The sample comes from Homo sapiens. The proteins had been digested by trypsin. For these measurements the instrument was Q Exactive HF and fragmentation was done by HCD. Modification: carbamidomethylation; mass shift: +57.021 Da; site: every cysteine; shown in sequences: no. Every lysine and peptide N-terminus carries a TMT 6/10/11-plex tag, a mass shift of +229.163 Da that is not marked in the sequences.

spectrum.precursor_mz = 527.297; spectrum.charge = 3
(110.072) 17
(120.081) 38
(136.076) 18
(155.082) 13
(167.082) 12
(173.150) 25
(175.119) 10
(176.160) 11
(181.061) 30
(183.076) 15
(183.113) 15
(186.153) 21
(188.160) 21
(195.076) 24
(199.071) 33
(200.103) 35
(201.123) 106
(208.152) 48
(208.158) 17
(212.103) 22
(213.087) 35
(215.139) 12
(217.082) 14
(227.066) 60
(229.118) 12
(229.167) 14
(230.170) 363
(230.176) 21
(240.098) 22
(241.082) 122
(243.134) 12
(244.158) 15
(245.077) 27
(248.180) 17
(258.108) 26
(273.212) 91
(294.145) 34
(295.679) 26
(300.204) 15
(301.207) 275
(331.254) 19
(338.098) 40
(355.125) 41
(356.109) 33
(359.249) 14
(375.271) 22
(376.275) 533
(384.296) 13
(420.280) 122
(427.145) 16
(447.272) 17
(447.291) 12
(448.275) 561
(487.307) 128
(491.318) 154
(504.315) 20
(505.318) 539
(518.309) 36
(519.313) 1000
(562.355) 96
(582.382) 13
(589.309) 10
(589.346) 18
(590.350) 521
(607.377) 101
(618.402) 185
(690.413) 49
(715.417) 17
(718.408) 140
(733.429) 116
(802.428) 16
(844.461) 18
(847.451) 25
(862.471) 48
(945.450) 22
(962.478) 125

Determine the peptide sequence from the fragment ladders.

The precursor is at m/z 527.297, its charge is 3+, and its neutral mass is 1578.869 Da.

y ladder as read from the C-terminus, with water plus a proton (19.018) as the base:
y1 376.275: +357.257 = K(+229.16)
y2 505.318: +129.043 = E
y3 618.402: +113.084 = L/I
y4 733.429: +115.027 = D
y5 862.471: +129.042 = E
Beyond the last y ion, up to the whole peptide (MH+): 717.41 = a gap of unknown composition

We read the b series from the N-terminus, starting from a proton (1.007):
b1 301.207: +300.200 = A with the terminal +229.16
b2 448.275: +147.068 = F
b3 519.313: +71.038 = A
b4 590.350: +71.037 = A
b5 718.408: +128.058 = Q
b6 847.451: +129.043 = E
b7 962.478: +115.027 = D
Final b -> MH+ less water: 599.39 = a gap of unknown composition

Matched to AFAAQEDLEK, 1578.866 Da calc. The mass differences alone cannot distinguish L from I.

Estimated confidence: 99%
Annotated peaks: 120.08 immonium F, 200.10 internal-AQ, 201.12 internal-DL-CO, 215.14 internal-LE-CO, 217.08 internal-ED-CO, 227.07 internal-ED-H2O, 229.12 internal-DL, 230.17 cleaved tag, 240.10 internal-QE-H2O, 243.13 internal-LE, 244.16 y2-H2O^2, 245.08 internal-ED, 258.11 internal-QE, 273.21 a1, 301.21 b1, 359.25 y1-NH3, 376.28 y1, 420.28 a2, 448.28 b2, 487.31 y2-H2O, 491.32 a3, 505.32 y2, 519.31 b3, 562.36 a4, 590.35 b4, 618.40 y3, 690.41 a5, 715.42 y4-H2O, 718.41 b5, 733.43 y4, 844.46 y5-H2O, 847.45 b6, 862.47 y5, 945.45 b7-NH3, 962.48 b7